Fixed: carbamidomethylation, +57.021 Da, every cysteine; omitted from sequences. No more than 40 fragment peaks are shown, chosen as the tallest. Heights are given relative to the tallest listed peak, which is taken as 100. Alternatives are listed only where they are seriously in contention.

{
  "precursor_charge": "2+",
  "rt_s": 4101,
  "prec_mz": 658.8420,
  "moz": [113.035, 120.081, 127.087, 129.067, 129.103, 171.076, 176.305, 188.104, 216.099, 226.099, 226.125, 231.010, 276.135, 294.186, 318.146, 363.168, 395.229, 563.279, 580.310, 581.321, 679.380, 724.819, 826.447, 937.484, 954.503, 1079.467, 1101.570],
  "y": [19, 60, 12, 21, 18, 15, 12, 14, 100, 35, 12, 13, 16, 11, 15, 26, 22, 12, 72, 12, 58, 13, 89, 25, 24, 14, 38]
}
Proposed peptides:
1. TNFQFVGQTFK | 99%
Elemental formula: C62H89N15O17 | Error: +10.1 ppm | Explained intensity: 75% | Bond coverage: 7 of 10 | From protein: Titin (TTN, A0ABM5EUM0) | Position in protein: 34876-34886 | Taxon: Pogona vitticeps | Observed mass: 1315.669 Da
Explained peaks: 216.099: b2 | 826.447: y7 | 580.310: y5 | 120.081: imm(F) | 679.380: y6 | 1101.570: y9 | 363.168: b3 | 937.484: y8-NH3 | 954.503: y8 | 395.229: y3 | 129.103: y1-H2O | 276.135: internal-FQ | 188.104: a2 | 563.279: y5-NH3 | 294.186: y2

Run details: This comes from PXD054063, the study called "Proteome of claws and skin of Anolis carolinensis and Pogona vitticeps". The study's record names Anolis carolinensis and Pogona vitticeps. Conditions of this sample: material: back skin. Digestion enzyme: trypsin. Fragmentation: HCD; instrument: Orbitrap Exploris 480.